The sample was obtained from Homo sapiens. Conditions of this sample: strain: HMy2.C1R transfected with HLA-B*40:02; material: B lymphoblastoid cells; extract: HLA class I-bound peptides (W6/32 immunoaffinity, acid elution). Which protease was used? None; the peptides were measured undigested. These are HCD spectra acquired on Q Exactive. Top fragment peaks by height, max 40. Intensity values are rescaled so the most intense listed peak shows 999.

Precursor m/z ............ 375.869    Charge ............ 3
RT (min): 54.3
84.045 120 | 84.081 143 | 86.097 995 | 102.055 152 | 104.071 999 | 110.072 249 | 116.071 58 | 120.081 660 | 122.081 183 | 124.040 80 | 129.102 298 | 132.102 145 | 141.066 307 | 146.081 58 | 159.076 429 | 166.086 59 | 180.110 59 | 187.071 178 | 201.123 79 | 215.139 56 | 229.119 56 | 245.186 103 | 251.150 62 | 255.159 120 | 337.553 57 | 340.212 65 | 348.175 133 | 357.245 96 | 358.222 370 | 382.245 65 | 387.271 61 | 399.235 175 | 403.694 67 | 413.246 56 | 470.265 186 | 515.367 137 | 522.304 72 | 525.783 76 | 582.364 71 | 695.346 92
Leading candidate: GENDKSLHLL (confidence 0.99)
Elemental formula: C48H80N14O17 | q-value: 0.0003 | Source protein: Nuclear factor erythroid 2-related factor 2 (NFE2L2, Q16236) | Neutral mass: 1124.585 Da | Residues the ladder does not order: G1-E2, D4-K5, S6-L7
Fragment matches:
84.045	imm. E-18
84.081	imm. K-17
86.097	imm. L/I
102.055	imm. E
110.072	imm. H
132.102	y1
159.076	a2
187.071	b2
245.186	y2
382.245	y3
413.246	y7^2
470.265	y8^2
525.783	y9-18^2
582.364	y5